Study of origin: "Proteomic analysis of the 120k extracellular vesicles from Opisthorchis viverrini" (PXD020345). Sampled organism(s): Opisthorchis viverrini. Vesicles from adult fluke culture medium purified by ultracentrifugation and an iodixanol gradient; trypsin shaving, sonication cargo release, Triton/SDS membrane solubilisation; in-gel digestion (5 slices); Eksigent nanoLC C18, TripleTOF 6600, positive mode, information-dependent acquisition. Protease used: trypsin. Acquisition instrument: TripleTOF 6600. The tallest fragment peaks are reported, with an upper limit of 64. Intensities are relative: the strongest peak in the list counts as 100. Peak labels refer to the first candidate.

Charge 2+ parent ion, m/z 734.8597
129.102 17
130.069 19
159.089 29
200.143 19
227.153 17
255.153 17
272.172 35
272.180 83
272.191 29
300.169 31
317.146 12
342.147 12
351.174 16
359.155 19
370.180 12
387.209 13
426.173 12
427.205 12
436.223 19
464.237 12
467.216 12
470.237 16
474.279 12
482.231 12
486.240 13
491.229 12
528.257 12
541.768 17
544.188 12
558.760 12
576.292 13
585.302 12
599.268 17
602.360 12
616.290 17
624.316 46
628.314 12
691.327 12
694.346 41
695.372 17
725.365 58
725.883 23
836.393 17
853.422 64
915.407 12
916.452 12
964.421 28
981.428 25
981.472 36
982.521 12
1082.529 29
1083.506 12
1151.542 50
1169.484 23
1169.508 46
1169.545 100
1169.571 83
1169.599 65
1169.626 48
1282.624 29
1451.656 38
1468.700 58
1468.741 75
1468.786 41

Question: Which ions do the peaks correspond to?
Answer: y4 at 436.223 | y6 at 624.316 | y7 at 725.365 | y8 at 853.422 | y8 2+ at 427.205 | y9 at 981.472 | y10 at 1082.529 | y10 2+ at 541.768 | y11 at 1169.545 | y12 at 1282.624 | b2 at 300.169 | b3 at 387.209 | y8-NH3 at 836.393 | y9-H2O 2+ at 482.231 | y11-H2O at 1151.542 | b4-H2O at 470.237 | b8-NH3 at 915.407 | a2 at 272.172 | internal-STQ at 317.146 | immonium W at 159.089

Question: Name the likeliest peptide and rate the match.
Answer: WLSTQQTSTGGFR
Estimated confidence: 0.99

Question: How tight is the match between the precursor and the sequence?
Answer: Taking 734.8626 as the calculated m/z, the error equals -3.9 ppm.